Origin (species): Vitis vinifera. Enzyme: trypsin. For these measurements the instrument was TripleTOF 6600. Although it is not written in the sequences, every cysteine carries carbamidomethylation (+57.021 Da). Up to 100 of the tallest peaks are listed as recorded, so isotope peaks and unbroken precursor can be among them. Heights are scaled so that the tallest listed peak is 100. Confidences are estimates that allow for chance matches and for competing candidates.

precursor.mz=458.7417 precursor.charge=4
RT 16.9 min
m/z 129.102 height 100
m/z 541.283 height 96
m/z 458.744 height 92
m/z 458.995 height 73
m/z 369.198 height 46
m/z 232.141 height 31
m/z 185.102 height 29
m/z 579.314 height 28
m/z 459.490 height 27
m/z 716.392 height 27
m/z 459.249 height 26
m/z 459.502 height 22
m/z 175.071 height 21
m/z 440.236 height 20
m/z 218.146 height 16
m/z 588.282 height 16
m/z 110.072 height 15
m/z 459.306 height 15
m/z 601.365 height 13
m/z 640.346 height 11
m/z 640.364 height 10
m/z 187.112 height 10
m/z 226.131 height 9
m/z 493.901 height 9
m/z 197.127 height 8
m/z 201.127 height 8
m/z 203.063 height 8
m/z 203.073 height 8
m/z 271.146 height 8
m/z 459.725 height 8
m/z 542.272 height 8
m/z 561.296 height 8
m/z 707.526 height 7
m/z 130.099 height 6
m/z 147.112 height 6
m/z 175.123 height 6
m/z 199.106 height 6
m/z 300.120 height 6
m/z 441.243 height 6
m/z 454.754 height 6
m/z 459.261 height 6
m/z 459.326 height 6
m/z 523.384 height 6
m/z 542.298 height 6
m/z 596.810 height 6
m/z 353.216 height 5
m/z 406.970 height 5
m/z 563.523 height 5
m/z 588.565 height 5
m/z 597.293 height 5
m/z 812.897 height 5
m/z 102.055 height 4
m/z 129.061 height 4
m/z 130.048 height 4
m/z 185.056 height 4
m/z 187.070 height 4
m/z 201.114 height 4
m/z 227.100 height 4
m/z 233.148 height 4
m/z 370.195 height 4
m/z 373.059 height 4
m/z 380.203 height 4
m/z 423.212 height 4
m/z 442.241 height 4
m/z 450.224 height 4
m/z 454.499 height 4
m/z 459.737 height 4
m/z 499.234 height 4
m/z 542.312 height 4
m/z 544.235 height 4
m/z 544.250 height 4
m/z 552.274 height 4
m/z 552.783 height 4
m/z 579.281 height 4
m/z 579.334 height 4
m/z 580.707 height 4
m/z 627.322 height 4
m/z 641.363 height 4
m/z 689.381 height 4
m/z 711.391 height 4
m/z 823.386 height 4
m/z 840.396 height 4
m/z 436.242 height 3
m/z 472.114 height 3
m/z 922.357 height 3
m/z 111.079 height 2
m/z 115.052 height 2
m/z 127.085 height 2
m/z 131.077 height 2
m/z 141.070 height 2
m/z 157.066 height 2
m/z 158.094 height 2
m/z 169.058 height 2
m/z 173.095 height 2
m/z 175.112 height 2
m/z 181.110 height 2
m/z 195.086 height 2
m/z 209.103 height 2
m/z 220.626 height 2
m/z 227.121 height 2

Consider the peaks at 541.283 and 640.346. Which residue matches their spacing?
The spacing of 99.063 matches valine (V), whose residue mass is 99.068.

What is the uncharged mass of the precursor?
Using (m/z − 1.00728) × 4, the mass is 1830.938 Da.

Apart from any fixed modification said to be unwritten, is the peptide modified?
Yes; cyclisation to pyroglutamate on the N-terminus.

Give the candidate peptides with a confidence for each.
[-17.0265]-QLKPEKGENNAVTAHGR (secure, 99%)

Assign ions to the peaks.
541.283: y5, 458.744: prec^4, 458.995: prec^4+i, 369.198: y3, 232.141: y2, 185.102: y3^2, 579.314: b5, 459.249: prec^4+2i, 440.236: y4, 588.282: b11-NH3^2, 110.072: immonium H, 640.346: y6, 493.901: y14^3, 197.127: a2, 201.127: int VT, 271.146: y5^2, 561.296: b10^2, 175.123: y1, 199.106: int PE-CO, 441.243: y4+i, 454.754: prec-NH3^4+i, 596.810: b11^2, 353.216: b3, 102.055: immonium E, 187.070: int GE, 227.100: int PE, 233.148: y2+i, 370.195: y3+i, 423.212: y4-NH3, 454.499: prec-NH3^4, 552.274: b10-H2O^2, 552.783: b10-NH3^2, 627.322: y12^2, 689.381: b6-H2O, 711.391: y7, 158.094: y1-NH3, 169.058: int GE-H2O, 173.095: int TA, 181.110: int AH-CO, 195.086: int HG, 209.103: int AH, 220.626: y4^2

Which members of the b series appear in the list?
b3, b5, b10 and b11.

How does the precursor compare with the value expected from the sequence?
Calculated m/z 458.7407 implies an error of +2.2 ppm.

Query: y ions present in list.
y1, y2, y3, y4, y5, y6, y7, y12 and y14.

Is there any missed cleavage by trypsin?
Missed cleavage count: 1; located after K6.